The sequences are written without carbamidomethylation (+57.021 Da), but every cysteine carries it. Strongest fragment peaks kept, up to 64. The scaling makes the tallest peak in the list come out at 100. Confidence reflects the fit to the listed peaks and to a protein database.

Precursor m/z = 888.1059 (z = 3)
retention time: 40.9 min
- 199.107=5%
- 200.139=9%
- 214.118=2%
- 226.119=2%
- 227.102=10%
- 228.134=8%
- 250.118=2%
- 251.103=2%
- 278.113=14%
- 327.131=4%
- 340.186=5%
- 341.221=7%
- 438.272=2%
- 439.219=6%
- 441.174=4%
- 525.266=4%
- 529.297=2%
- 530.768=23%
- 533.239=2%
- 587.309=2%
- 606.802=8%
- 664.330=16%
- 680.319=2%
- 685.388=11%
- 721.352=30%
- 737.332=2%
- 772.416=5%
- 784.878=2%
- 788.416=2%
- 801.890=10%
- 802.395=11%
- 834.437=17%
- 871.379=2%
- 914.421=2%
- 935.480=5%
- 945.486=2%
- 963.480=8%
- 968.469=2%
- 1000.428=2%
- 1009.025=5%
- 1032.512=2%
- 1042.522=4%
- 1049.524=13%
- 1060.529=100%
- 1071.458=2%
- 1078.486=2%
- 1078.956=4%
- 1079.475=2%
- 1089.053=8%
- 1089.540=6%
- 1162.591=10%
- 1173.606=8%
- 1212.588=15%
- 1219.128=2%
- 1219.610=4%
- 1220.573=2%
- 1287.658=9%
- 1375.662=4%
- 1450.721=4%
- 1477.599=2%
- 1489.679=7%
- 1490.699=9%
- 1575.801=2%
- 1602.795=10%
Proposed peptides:
1. KLEASGVSYNYYNLPELGPQYEK, probability 0.99
Modifications: none; Elemental formula: C122H180N28O39; Calculated monoisotopic mass: 2661.2962 Da; Precursor error: -0.1 ppm; Matched intensity: 81%; Cleavages seen: 14 of 22; From protein: Cytoplasmic aconitate hydratase (NEZAVI_LOCUS1734, A0A9P0H2T1); Precursor neutral mass: 2661.296 Da
Explained peaks:
199.107 int PE-CO
200.139 int NL-CO
226.119 int PQ
227.102 int PE
228.134 int NL
250.118 int YN-CO
251.103 int SY
278.113 int YN
327.131 int YY
340.186 int LPE
439.219 y3
441.174 int YNY
525.266 b10 2+
529.297 b5
530.768 y9 2+
587.309 y10 2+
606.802 b11 2+
664.330 y5
685.388 b7
721.352 y6
772.416 b8
801.890 b14 2+
802.395 b14 2+ M+1
834.437 y7
935.480 b9
963.480 y8
1042.522 y9-H2O
1049.524 b10
1060.529 y9
1173.606 y10
1212.588 b11
1287.658 y11
1375.662 b12
1450.721 y12
1489.679 b13
1602.795 b14

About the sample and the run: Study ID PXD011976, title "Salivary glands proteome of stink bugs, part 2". This one is from Nezara viridula. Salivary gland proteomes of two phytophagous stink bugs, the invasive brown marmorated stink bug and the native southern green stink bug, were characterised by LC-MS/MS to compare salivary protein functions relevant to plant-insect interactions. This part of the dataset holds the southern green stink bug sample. Sample details: material: salivary glands; sex and stage: mature female; extract: soluble protein extract, trypsin digest. Protein cleavage by trypsin. The mass spectrometer was Q Exactive Plus.